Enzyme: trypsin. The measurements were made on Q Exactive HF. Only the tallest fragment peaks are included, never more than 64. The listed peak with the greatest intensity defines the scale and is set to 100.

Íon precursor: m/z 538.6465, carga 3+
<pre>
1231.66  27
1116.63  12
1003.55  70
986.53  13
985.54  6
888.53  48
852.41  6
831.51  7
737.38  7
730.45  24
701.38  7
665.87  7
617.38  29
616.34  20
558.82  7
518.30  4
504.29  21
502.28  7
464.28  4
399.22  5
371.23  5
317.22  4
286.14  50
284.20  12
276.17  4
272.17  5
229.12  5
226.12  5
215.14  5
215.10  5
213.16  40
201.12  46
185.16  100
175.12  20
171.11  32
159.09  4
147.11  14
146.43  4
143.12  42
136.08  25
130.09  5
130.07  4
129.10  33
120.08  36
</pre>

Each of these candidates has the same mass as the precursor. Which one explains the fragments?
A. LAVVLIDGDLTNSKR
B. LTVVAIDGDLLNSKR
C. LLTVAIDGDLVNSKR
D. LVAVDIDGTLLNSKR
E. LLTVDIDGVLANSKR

Option D: LVAVDIDGTLLNSKR.

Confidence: 0.99
Marked peaks:
- internal VA-CO, 143.12
- internal VA, 171.11
- y1, 175.12
- a2, 185.16
- internal DI-CO, 201.12
- b2, 213.16
- internal VD, 215.10
- internal TL, 215.14
- internal DI, 229.12
- b3, 284.20
- internal AVD, 286.14
- internal AVDI, 399.22
- y9(2+), 502.28
- y4, 504.29
- y10(2+), 558.82
- y11(2+), 616.34
- y5, 617.38
- y12(2+), 665.87
- y13(2+), 701.38
- y6, 730.45
- y7, 831.51
- y8, 888.53
- y9-H2O, 985.54
- y9-NH3, 986.53
- y9, 1003.55
- y10, 1116.63
- y11, 1231.66
Likely also present: FKELLQDGSEFGIK/3 at m/z 537.62, with y1 147.11, b2 276.17, y3 317.22, y4 464.28, y7 737.38, y8 852.41